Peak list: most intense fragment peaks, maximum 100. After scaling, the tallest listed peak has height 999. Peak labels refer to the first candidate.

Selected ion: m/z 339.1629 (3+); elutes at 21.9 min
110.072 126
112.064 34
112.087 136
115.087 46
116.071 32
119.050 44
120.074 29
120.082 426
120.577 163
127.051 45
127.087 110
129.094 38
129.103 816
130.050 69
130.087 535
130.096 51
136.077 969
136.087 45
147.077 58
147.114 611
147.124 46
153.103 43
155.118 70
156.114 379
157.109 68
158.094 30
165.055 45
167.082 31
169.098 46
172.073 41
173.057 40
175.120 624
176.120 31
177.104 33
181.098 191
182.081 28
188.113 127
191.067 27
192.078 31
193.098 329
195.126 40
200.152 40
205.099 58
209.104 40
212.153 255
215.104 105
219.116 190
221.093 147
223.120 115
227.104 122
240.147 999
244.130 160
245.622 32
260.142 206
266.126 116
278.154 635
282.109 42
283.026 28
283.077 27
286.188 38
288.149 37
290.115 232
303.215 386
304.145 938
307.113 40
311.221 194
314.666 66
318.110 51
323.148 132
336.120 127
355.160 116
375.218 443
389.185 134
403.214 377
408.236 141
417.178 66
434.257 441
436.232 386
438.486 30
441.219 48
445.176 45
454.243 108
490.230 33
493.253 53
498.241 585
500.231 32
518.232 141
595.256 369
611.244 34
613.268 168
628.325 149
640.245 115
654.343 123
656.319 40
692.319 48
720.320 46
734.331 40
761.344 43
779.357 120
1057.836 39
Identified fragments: 147.114 y1 | 278.154 y2 | 441.219 y3 | 498.241 y4 | 613.268 y5 | 304.145 b2 | 403.214 b3 | 129.103 y1-H2O | 130.087 y1-NH3 | 260.142 y2-H2O | 595.256 y5-H2O | 240.147 b2-CH4SO | 454.243 b4-CH4SO | 500.231 b4-H2O | 720.320 b6-H2O | 375.218 a3 | 336.120 int. DGY | 112.087 imm(R-NH3) | 136.077 imm(Y)
Candidate sequences:
1. RM(+15.99)VDGYMK, probability 99%
Molecular formula: C42H70N12O13S2 | Calculated monoisotopic mass: 1014.4627 Da | Error: +4.1 ppm | Explained intensity: 49% | Backbone bonds with an ion: 6 of 7 | Protein: Histone-lysine N-methyltransferase SMYD1 (SMYD1, Q8NB12) | Residues: 376-383 | Organism: Homo sapiens | Residues whose order the peaks leave open: R1-M2

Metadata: Derived from Homo sapiens. Digestion protease: trypsin. MS/MS fragmentation: HCD.